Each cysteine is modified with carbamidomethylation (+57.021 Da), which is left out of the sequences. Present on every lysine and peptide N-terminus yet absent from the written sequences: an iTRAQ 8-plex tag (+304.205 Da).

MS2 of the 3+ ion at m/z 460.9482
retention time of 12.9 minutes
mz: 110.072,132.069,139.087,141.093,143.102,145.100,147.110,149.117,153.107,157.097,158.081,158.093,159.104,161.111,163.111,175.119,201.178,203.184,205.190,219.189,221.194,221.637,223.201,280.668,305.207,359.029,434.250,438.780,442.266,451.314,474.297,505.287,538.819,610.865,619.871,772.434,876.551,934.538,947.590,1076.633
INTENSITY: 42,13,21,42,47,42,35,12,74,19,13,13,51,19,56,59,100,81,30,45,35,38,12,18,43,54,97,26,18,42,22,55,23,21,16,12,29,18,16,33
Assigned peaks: 175.119 -> y1 +R, 876.551 -> y5, 438.780 -> y5²⁺, 947.590 -> y6 +A, 474.297 -> y6²⁺, 434.250 -> b1 +E, 505.287 -> b2 +A, 158.093 -> y1-NH3
Peptide: EAPTKAR (good)
Mods: only the fixed ones
Molecular formula: C46[13C]14H105N17[15N]2O17
Monoisotopic mass: 1379.8346 Da
Mass error: -8.6 ppm
Bonds covered: 3 of 6
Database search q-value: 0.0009
Observed mass: 1379.823 Da
Stretches of unproven order: P3-A6

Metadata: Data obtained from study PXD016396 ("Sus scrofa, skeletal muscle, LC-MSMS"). The sample comes from Sus scrofa domesticus. Recorded for this sample: run type: fraction series; strain: Duroc x Landrace x Large White crossbred; material: longissimus dorsi skeletal muscle; multiplexed diets: control (1.31% lysine), lysine deficiency (0.83% lysine), lysine rescue, pooled reference; fraction: 10. enzyme=trypsin. Mass spectrometer Orbitrap Fusion, fragmentation HCD.